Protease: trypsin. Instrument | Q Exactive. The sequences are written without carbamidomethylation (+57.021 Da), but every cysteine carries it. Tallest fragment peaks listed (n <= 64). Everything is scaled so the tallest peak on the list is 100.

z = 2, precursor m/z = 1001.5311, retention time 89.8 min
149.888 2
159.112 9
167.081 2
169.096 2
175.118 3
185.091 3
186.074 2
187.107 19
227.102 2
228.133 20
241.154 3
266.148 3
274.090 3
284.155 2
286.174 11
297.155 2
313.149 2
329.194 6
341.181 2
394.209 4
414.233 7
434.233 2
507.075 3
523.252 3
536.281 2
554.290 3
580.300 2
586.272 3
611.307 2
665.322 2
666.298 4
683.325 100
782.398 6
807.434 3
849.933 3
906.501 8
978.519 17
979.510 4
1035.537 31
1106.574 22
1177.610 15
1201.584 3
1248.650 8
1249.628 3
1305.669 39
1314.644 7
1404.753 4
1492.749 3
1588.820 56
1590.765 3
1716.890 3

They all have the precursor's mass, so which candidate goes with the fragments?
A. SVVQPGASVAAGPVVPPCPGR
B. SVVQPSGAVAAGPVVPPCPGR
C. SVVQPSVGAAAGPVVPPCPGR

Choice C, SVVQPSVGAAAGPVVPPCPGR.

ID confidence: high, 99%
Peaks accounted for: {"683.33": "y6+", "1588.82": "y17+", "1305.67": "y14+", "1035.54": "y10+", "1106.57": "y11+", "228.13": "internal-VQ", "187.11": "b2+", "978.52": "y9+", "1177.61": "y12+", "286.17": "b3+", "159.11": "a2+", "1248.65": "y13+", "414.23": "b4+", "782.40": "y7+", "329.19": "y3+", "666.30": "y6-NH3+", "1404.75": "y15+", "175.12": "y1+", "807.43": "b9-H2O+", "1716.89": "y18+", "185.09": "internal-PS", "586.27": "y5+", "849.93": "y18-H2O++", "580.30": "b6-H2O+", "341.18": "internal-PSVG", "297.16": "internal-AAGP", "169.10": "b2-H2O+", "313.15": "internal-QPS", "167.08": "internal-PS-H2O"}